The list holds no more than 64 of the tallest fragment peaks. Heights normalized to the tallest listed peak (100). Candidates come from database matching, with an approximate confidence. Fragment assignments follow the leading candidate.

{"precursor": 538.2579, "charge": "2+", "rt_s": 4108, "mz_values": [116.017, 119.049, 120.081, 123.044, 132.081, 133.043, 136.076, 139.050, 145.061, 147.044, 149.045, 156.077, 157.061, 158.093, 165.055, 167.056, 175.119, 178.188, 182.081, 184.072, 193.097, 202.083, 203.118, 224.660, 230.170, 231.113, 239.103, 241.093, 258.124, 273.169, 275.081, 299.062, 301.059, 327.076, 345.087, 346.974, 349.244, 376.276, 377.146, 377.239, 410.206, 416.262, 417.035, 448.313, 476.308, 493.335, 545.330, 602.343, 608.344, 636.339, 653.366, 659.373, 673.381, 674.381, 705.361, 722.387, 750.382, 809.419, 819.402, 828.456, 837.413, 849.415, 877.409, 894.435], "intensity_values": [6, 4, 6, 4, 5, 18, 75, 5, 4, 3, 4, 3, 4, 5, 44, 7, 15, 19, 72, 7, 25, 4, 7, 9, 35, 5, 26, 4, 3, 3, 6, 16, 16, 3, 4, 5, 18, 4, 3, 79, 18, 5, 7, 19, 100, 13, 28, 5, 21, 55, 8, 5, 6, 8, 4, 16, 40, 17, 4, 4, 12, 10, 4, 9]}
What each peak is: immonium F (120.081) | immonium C(cam) (133.043) | immonium Y (136.076) | int SG (145.061) | y1 (182.081) | int NS-H2O (184.072) | int NS (202.083) | cleaved tag (230.170) | y2 (239.103) | int C[Carbamidomethyl]N (275.081) | a1 (349.244) | b1 (377.239) | a2 (448.313) | b2 (476.308) | a3 (608.344) | b3 (636.339) | a4 (722.387) | b4 (750.382) | a5 (809.419) | b5-H2O (819.402) | b5 (837.413) | b6-NH3 (877.409) | b6 (894.435)
Proposed peptide: [TMT6plex]-FVC[Carbamidomethyl]NSGY (prob. 98%)
PTMs: a TMT 6/10/11-plex tag on the N-terminus and carbamidomethylation on C3
Elemental formula: C45[13C]4H71N10[15N]O14S
Theoretical neutral mass: 1074.5007 Da
Precursor error: +0.5 ppm
Matched intensity: 64%
Bond coverage: 6 of 6
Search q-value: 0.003
Source protein: Complement factor H (CFH, P08603)
Species: Homo sapiens

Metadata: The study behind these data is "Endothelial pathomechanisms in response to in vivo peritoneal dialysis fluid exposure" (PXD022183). In terms of species, the sample is from Homo sapiens. Proteolytic enzyme: trypsin. Data were collected with HCD fragmentation on Q Exactive.